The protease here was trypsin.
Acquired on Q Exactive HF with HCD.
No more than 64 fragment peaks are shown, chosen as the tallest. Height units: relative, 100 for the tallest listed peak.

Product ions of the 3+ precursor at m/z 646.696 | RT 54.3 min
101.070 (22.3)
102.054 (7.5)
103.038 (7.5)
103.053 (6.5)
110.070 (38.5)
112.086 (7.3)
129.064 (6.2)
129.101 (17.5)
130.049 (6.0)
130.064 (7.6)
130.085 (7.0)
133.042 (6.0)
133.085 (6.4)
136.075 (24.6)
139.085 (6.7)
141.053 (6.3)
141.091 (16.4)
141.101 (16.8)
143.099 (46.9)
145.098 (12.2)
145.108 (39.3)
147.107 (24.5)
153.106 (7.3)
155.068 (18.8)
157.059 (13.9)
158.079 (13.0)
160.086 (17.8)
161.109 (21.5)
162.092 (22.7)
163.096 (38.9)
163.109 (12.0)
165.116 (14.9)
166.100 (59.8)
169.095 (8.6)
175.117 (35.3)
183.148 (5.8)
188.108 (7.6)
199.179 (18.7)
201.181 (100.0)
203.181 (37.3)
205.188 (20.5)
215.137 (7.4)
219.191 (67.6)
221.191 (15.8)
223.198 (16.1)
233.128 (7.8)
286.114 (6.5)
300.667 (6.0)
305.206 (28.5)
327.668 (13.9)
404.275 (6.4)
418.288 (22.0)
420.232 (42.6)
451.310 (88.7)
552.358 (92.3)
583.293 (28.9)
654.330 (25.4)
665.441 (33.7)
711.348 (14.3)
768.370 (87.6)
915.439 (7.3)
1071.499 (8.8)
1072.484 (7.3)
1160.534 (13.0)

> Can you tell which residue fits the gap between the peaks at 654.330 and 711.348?
The spacing comes out at 57.018. That corresponds to glycine (G), residue mass 57.021.

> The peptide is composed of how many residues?
The peptide is 13 residues long.

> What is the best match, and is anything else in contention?
[+304.2054]-DYAGGFSSALITK[+304.2054]
How sure: 0.99

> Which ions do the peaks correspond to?
136.075 immonium Y, 305.206 tag ion, 420.232 b(1), 451.310 y(1), 552.358 y(2), 583.293 b(2), 654.330 b(3), 665.441 y(3), 711.348 b(4), 768.370 b(5), 915.439 b(6), 1160.534 b(9)

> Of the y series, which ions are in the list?
y1, y2 and y3.

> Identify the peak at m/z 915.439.
The annotation at m/z 915.439 is b(6), which stands for the first 6 residues (DYAGGF), charge 1+.

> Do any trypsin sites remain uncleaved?
No site was missed.